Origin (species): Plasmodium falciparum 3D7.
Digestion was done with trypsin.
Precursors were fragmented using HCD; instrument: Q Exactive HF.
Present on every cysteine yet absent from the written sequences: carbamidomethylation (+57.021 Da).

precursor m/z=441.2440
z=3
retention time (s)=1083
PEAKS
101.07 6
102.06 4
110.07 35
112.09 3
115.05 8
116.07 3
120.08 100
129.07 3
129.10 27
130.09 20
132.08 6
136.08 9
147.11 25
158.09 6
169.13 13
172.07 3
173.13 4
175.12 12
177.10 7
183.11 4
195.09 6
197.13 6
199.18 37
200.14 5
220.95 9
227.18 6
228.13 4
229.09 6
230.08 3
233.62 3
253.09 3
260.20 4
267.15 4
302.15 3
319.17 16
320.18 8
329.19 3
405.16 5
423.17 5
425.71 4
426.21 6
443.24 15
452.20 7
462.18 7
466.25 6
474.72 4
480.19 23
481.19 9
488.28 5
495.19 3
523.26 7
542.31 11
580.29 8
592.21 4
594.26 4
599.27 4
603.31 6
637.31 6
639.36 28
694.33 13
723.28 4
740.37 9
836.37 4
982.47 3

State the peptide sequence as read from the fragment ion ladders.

The neutral mass of the precursor (m/z 441.2440, 3+) is 1320.710 Da.

y fragments, read from the C-terminus, starting with one water and one proton (19.018):
y1 147.11: +128.09 = K
y2 260.20: +113.09 = L/I
y4 488.28: +228.08 = possibly M + P, or N + N
y5 603.31: +115.03 = D
y6 740.37: +137.06 = H
y8 982.47: +242.10 = possibly N + Q
Between the last y ion and the whole peptide (MH+): 339.25 = a gap that this step does not resolve

That gives [339.25 Da][242.10 Da]HD[228.08 Da]LK; these steps do not settle the rest. Any L could be I.

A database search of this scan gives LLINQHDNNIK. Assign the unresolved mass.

339.25: LLI, 339.252 by calculation
242.10: NQ, 242.102 by calculation
228.08: NN, 228.086 by calculation
Peptide mass: 1320.715 Da (calculated).

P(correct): 99%
Explained peaks:
  147.11 y1
  260.20 y2
  488.28 y4
  603.31 y5
  740.37 y6
  982.47 y8
  227.18 b2
  129.10 y1-H2O
  130.09 y1-NH3
  425.71 y7-H2O^2
  426.21 y7-NH3^2
  523.26 b9-NH3^2
  199.18 a2
  495.19 int. NQHD
  101.07 Imm-Q
  110.07 Imm-H